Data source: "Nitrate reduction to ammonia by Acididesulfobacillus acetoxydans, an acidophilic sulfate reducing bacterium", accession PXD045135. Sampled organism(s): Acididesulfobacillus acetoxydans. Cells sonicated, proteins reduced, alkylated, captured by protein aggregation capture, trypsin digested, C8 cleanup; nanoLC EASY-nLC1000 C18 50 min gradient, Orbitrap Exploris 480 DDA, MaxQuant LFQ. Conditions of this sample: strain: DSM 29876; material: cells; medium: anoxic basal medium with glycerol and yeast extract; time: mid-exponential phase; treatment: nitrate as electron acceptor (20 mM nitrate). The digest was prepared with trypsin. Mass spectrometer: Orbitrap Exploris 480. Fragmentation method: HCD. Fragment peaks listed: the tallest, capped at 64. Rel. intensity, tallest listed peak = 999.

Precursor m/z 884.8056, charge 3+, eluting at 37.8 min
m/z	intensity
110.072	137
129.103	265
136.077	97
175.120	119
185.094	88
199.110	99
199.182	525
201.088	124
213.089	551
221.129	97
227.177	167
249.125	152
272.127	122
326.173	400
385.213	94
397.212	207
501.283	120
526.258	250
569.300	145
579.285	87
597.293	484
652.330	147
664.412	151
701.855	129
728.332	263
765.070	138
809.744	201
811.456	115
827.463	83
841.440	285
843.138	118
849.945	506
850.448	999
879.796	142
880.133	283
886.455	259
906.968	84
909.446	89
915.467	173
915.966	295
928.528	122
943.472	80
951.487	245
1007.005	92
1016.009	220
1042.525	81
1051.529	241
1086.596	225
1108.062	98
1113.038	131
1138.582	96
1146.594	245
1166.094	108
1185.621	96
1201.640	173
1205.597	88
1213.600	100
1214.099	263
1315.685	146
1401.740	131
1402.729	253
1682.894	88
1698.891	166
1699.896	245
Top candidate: IIPDLAEAMPTVSNNGTTYTFKLR
Posterior probability: 0.90
Molecular formula: C118H190N30O37S; Theoretical neutral mass: 2651.3629 Da; Intensity explained: 51%; Backbone bonds with an ion: 10 of 23; Source protein: Periplasmic oligopeptide-binding protein (DEACI_1014, A0A8S0WWL1); Neutral mass: 2651.395 Da
Explained peaks:
175.120  y1 +R
664.412  y5
827.463  y6 +Y
928.528  y7 +T
1086.596  y9 +GT
1401.740  y12 +SNN
1698.891  y15 +PTV
849.945  y15²⁺
915.467  y16²⁺ +M
1213.600  y22²⁺
227.177  b2 +II
1051.529  b10
841.440  y15-NH3²⁺
906.968  y16-NH3²⁺
1007.005  y18-NH3²⁺
1042.525  y19-NH3²⁺
199.182  a2
272.127  internal AEA
326.173  internal IPD
397.212  internal PDLA
597.293  internal PDLAEA
136.077  imm. Y
850.448  y15²⁺ M+1
915.966  y16²⁺ M+1
1214.099  y22²⁺ M+1
1699.896  y15 M+1